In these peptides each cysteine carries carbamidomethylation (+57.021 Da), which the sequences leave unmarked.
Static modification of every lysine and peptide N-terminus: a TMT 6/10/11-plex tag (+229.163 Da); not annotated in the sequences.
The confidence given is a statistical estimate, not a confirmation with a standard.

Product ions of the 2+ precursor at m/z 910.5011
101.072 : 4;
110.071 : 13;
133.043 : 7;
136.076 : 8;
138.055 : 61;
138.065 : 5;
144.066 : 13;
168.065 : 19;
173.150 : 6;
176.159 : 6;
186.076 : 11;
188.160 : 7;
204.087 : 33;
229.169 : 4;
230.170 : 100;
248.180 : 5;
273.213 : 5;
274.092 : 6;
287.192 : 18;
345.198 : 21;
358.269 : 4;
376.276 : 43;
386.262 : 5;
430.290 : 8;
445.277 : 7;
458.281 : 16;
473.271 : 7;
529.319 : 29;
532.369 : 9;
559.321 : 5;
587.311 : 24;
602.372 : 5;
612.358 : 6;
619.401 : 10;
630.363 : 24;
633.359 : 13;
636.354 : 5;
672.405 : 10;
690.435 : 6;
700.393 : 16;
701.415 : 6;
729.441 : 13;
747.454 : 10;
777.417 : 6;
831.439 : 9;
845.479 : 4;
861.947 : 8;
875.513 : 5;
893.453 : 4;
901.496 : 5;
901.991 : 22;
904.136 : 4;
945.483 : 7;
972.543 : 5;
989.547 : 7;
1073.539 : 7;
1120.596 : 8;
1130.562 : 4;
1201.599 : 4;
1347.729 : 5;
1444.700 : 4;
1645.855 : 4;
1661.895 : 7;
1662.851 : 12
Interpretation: GWNLMNQGASGVK (very strong, 99%)
Modified residues: only the fixed ones
Elemental formula: C74[13C]8H132N20[15N]2O22S
Theoretical neutral mass: 1818.9816 Da
Matched intensity: 48%
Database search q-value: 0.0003
Precursor neutral mass: 1818.988 Da
Residues the ladder does not order: G11-V12
Identified fragments: {"y1": 376.28, "y3": 532.37, "y4": 619.40, "y5": 690.44, "y6": 747.45, "y7": 875.51, "y8": 989.55, "y9": 1120.60, "y11": 1347.73, "b1": 287.19, "b2": 473.27, "b3": 587.31, "b4": 700.39, "b5": 831.44, "b6": 945.48, "b7": 1073.54, "b8": 1130.56, "b9": 1201.60, "y4-17": 602.37, "y6-18": 729.44, "a2": 445.28, "a3": 559.32, "a4": 672.41, "parent-18^2": 901.50, "parent-17^2": 901.99, "imm(Q)": 101.07, "tag ion": 230.17}

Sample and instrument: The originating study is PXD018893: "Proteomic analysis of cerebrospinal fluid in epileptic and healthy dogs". Source organism: Canis lupus familiaris. Sample details: material: cerebrospinal fluid. The proteins were cleaved with trypsin. MS/MS acquired on Q Exactive Plus.